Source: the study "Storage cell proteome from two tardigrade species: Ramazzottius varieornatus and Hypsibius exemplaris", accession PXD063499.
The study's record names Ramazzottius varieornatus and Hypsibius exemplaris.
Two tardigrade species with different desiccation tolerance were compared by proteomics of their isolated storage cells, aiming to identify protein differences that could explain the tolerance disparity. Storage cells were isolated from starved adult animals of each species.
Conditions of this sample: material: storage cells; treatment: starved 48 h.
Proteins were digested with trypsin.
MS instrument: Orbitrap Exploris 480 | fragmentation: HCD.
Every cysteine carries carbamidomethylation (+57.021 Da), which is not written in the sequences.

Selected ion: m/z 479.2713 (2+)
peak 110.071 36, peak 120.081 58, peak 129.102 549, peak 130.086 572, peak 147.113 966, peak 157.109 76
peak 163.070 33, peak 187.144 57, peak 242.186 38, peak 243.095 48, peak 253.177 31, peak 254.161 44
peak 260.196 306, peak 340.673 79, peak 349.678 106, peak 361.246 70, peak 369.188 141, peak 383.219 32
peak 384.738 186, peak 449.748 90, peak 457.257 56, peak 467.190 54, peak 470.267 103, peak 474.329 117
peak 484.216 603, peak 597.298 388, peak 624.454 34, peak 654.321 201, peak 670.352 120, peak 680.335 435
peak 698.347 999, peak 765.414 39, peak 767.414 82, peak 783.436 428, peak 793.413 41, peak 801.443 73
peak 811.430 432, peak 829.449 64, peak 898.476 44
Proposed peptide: RPDDITIK (confidence 99%)
PTMs: none | Intensity explained: 85% | From protein: HSP20-1 (RvY_01018-1, A0A1D1UF75) | Specificity: one end was not made by the enzyme | Order taken from the database: none
Assigned peaks:
147.113 y1+
260.196 y2+
361.246 y3+
474.329 y4+
801.443 y7+
254.161 b2+
369.188 b3+
484.216 b4+
597.298 b5+
698.347 b6+
349.678 b6++
811.430 b7+
129.102 y1-H2O+
130.086 y1-NH3+
242.186 y2-H2O+
467.190 b4-NH3+
680.335 b6-H2O+
340.673 b6-H2O++
793.413 b7-H2O+
670.352 a6+
783.436 a7+
470.267 precursor-H2O++